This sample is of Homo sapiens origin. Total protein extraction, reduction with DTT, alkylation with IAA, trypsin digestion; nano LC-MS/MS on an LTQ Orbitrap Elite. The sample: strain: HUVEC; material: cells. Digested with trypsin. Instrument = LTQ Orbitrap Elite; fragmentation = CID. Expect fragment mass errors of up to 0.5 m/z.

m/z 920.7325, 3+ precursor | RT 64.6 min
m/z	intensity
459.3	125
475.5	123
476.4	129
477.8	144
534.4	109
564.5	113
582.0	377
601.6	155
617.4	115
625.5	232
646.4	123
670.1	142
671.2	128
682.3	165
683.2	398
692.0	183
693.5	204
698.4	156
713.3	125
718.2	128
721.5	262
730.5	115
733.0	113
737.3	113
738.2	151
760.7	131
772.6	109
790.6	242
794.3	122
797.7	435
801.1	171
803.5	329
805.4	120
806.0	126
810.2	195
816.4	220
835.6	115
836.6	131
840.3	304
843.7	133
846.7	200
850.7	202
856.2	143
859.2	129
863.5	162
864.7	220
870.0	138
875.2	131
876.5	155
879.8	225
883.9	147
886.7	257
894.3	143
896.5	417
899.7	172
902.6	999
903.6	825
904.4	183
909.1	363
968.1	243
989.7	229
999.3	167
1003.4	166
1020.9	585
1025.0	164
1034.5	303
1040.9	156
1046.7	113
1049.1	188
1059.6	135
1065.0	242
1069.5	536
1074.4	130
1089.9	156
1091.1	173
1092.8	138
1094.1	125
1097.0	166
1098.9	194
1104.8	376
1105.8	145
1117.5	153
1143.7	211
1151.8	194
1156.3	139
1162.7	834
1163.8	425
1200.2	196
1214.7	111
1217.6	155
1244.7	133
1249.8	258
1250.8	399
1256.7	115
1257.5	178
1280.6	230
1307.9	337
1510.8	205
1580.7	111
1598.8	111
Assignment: DVM(+15.99)SDETN(+0.98)NEETESPSQEFVNITK
Probability correct: 30%
Also possible: DVM(+15.99)SDETNNEETESPSQ(+0.98)EFVNITK, probability 15%; DVM(+15.99)SDETNN(+0.98)EETESPSQEFVNITK, probability 10%; DVM(+15.99)SDETNNEETESPSQEFVNITK picked at isotope +1, probability 10%; other, probability 35%
Peak identities for the leading candidate:
1162.7,y10
1020.9,b18++
1163.8,y10 13C
582.0,y10++
909.1,b8
1307.9,b23++
1034.5,y18++
721.5,y6
1249.8,y11
625.5,y11++
1143.7,b20++
1200.2,y21++
692.0,b12++
1094.1,b19++
475.5,y4
794.3,b7